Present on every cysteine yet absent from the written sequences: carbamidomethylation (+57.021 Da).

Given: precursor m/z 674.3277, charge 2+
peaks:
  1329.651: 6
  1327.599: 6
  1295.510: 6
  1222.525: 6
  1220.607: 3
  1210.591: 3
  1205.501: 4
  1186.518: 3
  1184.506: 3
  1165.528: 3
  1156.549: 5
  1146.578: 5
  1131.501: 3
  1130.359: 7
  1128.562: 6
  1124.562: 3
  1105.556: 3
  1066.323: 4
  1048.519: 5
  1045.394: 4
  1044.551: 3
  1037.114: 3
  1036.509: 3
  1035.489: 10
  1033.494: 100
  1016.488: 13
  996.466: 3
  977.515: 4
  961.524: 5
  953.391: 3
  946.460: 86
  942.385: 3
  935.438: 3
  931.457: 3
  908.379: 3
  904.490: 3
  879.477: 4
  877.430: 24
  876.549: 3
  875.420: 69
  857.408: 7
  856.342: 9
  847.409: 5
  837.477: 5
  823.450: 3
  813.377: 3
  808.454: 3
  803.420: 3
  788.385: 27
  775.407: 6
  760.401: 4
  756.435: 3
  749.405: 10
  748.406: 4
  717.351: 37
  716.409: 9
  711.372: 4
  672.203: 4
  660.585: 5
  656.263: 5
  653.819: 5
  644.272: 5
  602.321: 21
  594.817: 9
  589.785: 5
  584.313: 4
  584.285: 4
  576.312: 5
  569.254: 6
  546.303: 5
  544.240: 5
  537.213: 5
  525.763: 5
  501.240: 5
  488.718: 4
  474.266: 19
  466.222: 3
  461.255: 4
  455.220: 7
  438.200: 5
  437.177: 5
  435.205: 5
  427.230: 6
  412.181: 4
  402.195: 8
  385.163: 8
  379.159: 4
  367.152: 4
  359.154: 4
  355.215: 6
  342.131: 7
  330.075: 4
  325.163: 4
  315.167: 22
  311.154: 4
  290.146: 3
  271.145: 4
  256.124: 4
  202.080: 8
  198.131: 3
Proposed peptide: SNISASADQALDR, probability 0.99
Mods: none
Molecular formula: C53H90N18O23
Calculated mass: 1346.6426 Da
Error: -1.3 ppm
Protein match: Tensin-1 (Tns1, E9Q0S6)
Position in protein: 302-314
Organism: Mus musculus
Precursor neutral mass: 1346.641 Da
Termini: one end was not made by the enzyme
Order not fixed by the main ion series: S1-N2, A10-L11, D12-R13
Peaks accounted for:
b2+: 202.080
y2+: 290.146
b3+: 315.167
b4+: 402.195
b5-H2O+: 455.220
y4+: 474.266
y5-H2O+: 584.313
y5+: 602.321
y6+: 717.351
y7+: 788.385
y8-H2O+: 857.408
y8+: 875.420
y9+: 946.460
y10+: 1033.494
y11-H2O+: 1128.562
y11+: 1146.578

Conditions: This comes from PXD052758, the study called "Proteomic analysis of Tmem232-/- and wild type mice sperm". The sample originates from Mus musculus. Sample details: material: sperm from caudal epididymis; time: 8 weeks old; multiplexed genotypes: Tmem232 knockout and wild type. Cleaved with trypsin. Instrument: timsTOF Pro. Charge deconvolution was applied to those fragments whose charge was readable.